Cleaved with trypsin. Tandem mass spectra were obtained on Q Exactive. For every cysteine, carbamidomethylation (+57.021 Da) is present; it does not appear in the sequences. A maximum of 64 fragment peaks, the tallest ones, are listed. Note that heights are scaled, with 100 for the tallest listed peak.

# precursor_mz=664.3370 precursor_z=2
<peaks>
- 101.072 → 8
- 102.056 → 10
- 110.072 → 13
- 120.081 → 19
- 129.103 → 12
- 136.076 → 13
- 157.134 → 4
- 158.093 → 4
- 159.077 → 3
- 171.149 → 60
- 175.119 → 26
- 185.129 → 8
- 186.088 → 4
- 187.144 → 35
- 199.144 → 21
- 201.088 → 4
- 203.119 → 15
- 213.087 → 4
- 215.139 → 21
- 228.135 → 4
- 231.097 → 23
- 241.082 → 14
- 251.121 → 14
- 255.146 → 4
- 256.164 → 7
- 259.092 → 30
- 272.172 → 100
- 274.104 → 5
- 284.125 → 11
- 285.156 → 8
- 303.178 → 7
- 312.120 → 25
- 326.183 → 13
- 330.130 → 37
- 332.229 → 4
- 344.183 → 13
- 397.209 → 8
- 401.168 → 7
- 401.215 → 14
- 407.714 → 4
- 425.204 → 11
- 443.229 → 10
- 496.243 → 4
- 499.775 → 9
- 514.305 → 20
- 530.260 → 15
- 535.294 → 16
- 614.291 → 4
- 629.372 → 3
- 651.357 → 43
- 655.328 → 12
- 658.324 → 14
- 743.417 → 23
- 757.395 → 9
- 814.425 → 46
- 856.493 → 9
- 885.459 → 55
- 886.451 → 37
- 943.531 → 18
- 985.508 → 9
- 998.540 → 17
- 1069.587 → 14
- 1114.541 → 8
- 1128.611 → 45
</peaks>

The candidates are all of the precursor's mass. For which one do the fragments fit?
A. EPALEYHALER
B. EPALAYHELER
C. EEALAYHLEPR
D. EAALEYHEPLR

Answer: C
Matching b and y ions: 1 for A, 1 for B, 15 for C and 7 for D.

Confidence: very strong
Peak labels: a1 (102.056) | imm H (110.072) | imm Y (136.076) | int. AL-CO (157.134) | y1-NH3 (158.093) | y1 (175.119) | int. AL (185.129) | int. EA (201.088) | a2 (231.097) | b2-H2O (241.082) | y2-NH3 (255.146) | int. ALA (256.164) | b2 (259.092) | y2 (272.172) | b3-H2O (312.120) | y5++ (326.183) | b3 (330.130) | y3 (401.215) | y6++ (407.714) | b4-H2O (425.204) | y7++ (443.229) | b5-H2O (496.243) | y8++ (499.775) | y9++ (535.294) | y5 (651.357) | precursor-H2O++ (655.328) | y6 (814.425) | y7 (885.459) | y8 (998.540) | y9 (1069.587)